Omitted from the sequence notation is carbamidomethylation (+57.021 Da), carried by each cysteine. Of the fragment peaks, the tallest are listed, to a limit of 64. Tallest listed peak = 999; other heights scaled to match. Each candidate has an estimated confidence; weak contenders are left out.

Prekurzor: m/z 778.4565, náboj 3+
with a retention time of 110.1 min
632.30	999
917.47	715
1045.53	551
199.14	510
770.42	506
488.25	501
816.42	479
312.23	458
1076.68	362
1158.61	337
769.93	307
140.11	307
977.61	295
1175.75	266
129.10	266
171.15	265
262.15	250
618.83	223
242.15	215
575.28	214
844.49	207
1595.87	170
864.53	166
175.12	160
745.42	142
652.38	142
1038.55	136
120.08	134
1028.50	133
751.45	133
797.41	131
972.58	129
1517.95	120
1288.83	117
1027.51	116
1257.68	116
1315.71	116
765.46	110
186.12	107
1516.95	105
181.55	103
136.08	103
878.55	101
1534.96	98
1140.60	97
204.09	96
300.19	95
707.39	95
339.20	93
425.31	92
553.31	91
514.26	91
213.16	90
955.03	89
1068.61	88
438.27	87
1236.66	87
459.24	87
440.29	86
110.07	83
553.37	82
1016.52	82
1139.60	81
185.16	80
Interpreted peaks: 175.12 = y1 | 262.15 = y2 | 488.25 = y4 | 575.28 = y5 | 632.30 = y6 | 816.42 = y7 | 917.47 = y8 | 459.24 = y8(2+) | 1045.53 = y9 | 1158.61 = y10 | 1257.68 = y11 | 1595.87 = y15 | 955.03 = y19(2+) | 199.14 = b2 | 312.23 = b3 | 425.31 = b4 | 553.37 = b6 | 977.61 = b11 | 1076.68 = b12 | 1175.75 = b13 | 1288.83 = b14 | 1517.95 = b16 | 1027.51 = y9-H2O | 1028.50 = y9-NH3 | 514.26 = y9-H2O(2+) | 1140.60 = y10-H2O | 171.15 = a2 | 185.16 = internal VI-CO | 186.12 = internal GK | 213.16 = internal VI | 242.15 = internal LQ | 339.20 = internal PAAV | 438.27 = internal PAAVV | 440.29 = internal VVLQ
Candidate peptides:
1) VVIIGAGKPAAVVLQTK[+56.0262]GSPESR | probable
Modifications: propionylation on K17
Formula: C104H181N29O31
Calculated monoisotopic mass: 2332.3478 Da
Precursor error: -0.1 ppm
Backbone bonds with an ion: 16 of 22
Taxon: Homo sapiens
Precursor neutral mass: 2332.348 Da

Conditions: The study's record names Escherichia coli and Homo sapiens. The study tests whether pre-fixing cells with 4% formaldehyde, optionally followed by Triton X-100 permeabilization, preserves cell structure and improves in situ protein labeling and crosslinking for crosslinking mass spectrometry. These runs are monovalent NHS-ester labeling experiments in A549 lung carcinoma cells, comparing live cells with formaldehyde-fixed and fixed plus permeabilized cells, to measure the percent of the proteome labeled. Conditions of this sample: strain: A549; material: cells; treatment: no fixation; dose: 1 mM labeling reagent; time: 30 min labeling; medium: Ham's F-12K with 10% FBS. The digest was prepared with trypsin. Which instrument and fragmentation? Orbitrap Eclipse and HCD.